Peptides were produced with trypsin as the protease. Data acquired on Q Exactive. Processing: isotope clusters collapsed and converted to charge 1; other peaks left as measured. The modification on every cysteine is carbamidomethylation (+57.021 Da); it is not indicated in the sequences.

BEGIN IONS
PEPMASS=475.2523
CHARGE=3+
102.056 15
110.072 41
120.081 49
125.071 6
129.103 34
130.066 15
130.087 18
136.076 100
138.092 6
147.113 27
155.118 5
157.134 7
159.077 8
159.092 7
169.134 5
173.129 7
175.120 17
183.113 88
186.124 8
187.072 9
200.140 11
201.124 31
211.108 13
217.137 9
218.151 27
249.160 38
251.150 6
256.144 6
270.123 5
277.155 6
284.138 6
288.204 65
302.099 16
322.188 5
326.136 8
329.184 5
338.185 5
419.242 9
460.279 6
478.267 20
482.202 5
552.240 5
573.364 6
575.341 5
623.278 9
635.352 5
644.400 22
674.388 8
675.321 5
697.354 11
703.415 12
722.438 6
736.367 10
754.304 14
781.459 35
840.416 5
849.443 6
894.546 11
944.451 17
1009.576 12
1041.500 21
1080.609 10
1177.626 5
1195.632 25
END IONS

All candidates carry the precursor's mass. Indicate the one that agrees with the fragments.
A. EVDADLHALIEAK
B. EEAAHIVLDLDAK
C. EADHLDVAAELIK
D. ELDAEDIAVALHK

EVDADLHALIEAK (A). Looking at matched b and y ions, we get 10 for A, 2 for B, 3 for C and 1 for D.

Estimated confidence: confident
Peak annotations: [(102.056, "a1"), (110.072, "immonium H"), (129.103, "y1-H2O"), (130.087, "y1-NH3"), (147.113, "y1"), (200.140, "y2-H2O"), (201.124, "a2"), (211.108, "b2-H2O"), (218.151, "y2"), (302.099, "internal DAD"), (322.188, "internal LHA"), (326.136, "b3-H2O"), (329.184, "y3-H2O"), (460.279, "y4"), (573.364, "y5"), (644.400, "y6"), (781.459, "y7"), (894.546, "y8"), (1009.576, "y9"), (1080.609, "y10"), (1177.626, "y11-H2O"), (1195.632, "y11")]